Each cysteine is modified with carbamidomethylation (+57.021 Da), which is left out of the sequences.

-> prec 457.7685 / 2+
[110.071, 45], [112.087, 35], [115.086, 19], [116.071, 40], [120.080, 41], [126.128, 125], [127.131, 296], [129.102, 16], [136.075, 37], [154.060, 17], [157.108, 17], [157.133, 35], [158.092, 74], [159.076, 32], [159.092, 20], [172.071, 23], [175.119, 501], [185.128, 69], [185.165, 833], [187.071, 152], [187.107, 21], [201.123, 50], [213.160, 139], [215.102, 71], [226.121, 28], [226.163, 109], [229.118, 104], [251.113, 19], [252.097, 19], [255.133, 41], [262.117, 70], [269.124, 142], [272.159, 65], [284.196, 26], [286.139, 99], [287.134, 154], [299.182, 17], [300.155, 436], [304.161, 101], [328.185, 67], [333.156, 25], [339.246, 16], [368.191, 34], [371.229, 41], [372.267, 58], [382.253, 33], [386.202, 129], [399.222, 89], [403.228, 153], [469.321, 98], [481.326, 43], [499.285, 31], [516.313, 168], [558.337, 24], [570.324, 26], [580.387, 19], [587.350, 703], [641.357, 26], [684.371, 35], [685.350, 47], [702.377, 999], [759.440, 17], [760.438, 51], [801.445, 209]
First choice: LVDALVER [0.99]
Calculated monoisotopic mass: 913.5233 Da
Error: -0.9 ppm
Matched intensity: 78%
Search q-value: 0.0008
Residues the ladder does not order: none
Fragment matches: y6+ = 702.377, a2+ = 185.165, y5+ = 587.350, y1+ = 175.119, internal DAL = 300.155, y7+ = 801.445, y4+ = 516.313, y2-NH3+ = 287.134, y3+ = 403.228, internal DA = 187.071, b2+ = 213.160, y3-NH3+ = 386.202, internal VE = 229.118, y2+ = 304.161, internal VDA = 286.139, b4+ = 399.222, y1-NH3+ = 158.092, internal VD = 215.102, internal AL = 185.128, b3+ = 328.185, internal VE-CO = 201.123, y6-NH3+ = 685.350, a4+ = 371.229, y6-H2O+ = 684.371, internal AL-CO = 157.133, imm(R-NH3) = 112.087, internal DA-CO = 159.076, y4-NH3+ = 499.285, y5-NH3+ = 570.324, internal ALV = 284.196, internal VD-CO = 187.107, y1-H2O+ = 157.108

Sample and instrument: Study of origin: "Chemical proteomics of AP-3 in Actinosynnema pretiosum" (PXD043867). Sample: Actinosynnema pretiosum. Conditions of this sample: strain: ATCC 31280; material: mycelium cell lysate; genotype: wild type; extract: photoaffinity probe pull-down, streptavidin enrichment; tmt mix: dead-YNE control probe (126) and QG-YNE AP-3 probe (127). Proteolytic enzyme: trypsin. Instrument: Orbitrap Fusion Lumos; fragmentation: HCD.